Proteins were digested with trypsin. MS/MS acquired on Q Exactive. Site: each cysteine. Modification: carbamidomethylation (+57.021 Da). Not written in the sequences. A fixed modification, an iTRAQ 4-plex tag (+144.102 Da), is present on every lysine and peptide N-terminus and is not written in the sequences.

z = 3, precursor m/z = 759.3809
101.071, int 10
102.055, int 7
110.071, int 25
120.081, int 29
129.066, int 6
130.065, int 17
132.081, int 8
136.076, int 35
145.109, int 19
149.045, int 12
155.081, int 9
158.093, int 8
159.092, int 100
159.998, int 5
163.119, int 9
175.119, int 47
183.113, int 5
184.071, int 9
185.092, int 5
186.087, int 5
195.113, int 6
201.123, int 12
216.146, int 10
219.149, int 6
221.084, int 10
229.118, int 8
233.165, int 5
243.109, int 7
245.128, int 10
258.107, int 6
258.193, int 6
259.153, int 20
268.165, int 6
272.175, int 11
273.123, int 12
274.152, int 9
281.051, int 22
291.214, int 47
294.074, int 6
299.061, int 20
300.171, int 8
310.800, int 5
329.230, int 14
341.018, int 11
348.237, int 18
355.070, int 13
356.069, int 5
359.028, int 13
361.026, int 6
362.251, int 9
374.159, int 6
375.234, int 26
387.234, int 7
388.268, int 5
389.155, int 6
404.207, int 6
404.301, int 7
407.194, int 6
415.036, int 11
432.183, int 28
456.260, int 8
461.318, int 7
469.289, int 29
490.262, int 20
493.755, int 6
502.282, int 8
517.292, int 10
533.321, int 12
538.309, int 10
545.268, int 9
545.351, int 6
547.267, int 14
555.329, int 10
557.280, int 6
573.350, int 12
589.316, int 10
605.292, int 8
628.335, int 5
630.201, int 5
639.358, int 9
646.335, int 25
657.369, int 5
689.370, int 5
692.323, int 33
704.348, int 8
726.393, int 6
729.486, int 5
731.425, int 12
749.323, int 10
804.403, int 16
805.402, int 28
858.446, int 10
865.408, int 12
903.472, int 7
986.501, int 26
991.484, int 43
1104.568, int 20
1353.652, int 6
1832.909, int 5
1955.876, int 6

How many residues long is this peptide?
Residue count: 18.

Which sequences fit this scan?
NPLSTSNQWLWISDDTVR 0.90

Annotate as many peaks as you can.
Imm-Q = 101.071; whole tag = 145.109; y1-NH3 = 158.093; Imm-W = 159.092; y1 = 175.119; b1 = 259.153; y3 = 375.234; b3 = 469.289; y4 = 490.262; b4-H2O = 538.309; y5 = 605.292; b5-H2O = 639.358; b5 = 657.369; y6 = 692.323; b6-H2O = 726.393; y7 = 805.402; b7 = 858.446; b8 = 986.501; y8 = 991.484; y9 = 1104.568

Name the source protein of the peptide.
Ubiquitin carboxyl-terminal hydrolase 30 (Usp30, Q3UN04), residues 465 to 482.

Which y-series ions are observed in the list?
y1, y3, y4, y5, y6, y7, y8 and y9.

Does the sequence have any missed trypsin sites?
No site was missed.